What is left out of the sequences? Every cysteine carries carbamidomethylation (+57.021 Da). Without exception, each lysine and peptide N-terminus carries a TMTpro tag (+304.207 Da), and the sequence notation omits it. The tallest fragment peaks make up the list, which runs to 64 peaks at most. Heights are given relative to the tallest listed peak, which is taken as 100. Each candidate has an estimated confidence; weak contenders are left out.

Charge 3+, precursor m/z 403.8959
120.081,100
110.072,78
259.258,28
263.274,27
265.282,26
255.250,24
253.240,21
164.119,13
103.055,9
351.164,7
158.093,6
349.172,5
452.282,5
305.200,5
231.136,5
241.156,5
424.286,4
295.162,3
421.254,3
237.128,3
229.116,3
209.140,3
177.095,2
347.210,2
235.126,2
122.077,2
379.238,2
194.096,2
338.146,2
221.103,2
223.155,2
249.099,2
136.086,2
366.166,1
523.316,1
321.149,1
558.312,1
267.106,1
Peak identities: 421.254 [y3]; 558.312 [y4]; 452.282 [b1]; 523.316 [b2]; 158.093 [y1-17]; 424.286 [a1]; 338.146 [AEH internal]; 110.072 [imm. H]; 120.081 [imm. F]
Best candidate: FAEHVFR
Assignment confidence: 95%
Mods: only the fixed ones
Elemental formula: C51[13C]7H85N13[15N]2O13
Theoretical neutral mass: 1208.6627 Da
Residues the ladder does not order: V5-R7

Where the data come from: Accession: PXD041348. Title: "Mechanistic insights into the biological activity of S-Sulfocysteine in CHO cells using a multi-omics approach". The sample under study is from Cricetulus griseus. Experimental condition: run type: fraction series; strain: CHO-K1 GS; material: cells; extract: tryptic peptides, high pH reversed-phase fraction; fraction: fraction 3. Peptides were generated by digestion with trypsin. Instrument | timsTOF Pro.